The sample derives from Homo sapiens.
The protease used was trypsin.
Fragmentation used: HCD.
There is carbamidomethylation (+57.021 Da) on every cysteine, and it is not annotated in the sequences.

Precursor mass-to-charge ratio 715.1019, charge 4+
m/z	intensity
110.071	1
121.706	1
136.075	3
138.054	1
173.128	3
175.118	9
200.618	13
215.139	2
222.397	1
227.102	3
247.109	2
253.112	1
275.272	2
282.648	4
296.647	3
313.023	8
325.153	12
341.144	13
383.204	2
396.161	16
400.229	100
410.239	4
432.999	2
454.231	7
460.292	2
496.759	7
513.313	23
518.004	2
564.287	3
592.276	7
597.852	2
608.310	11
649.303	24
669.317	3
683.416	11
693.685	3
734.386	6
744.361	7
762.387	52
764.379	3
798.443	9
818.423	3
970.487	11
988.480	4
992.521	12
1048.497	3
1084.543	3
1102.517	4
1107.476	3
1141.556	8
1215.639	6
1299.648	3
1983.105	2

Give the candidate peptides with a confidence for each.
HGSNPVGLPENLTNGASAGNGDDGLIPQR
Estimated confidence: high

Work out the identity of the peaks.
mz,ion
175.12,y1
400.23,y3
200.62,y3++
513.31,y4
683.42,y6
798.44,y7
970.49,y9
1084.54,y10
1141.56,y11
1048.50,y21++
396.16,b4
247.11,b5++
592.28,b6
296.65,b6++
649.30,b7
325.15,b7++
762.39,b8
988.48,b10
1102.52,b11
608.31,b12++
744.36,b15++
383.20,y3-NH3
564.29,a6
734.39,a8
215.14,internal-LT
227.10,internal-PE
341.14,internal-PEN
669.32,internal-PENLTN
110.07,imm(H)

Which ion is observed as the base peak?
m/z 400.229 is assigned as y3, that is, the last 3 residues (PQR), charge 1+.

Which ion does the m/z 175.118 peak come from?
m/z 175.118 = y1; the last residue (R), charge 1+.

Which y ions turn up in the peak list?
y1, y3, y4, y6, y7, y9, y10, y11 and y21.

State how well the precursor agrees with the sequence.
Compared with the calculated m/z (715.1010), the error amounts to +1.2 ppm.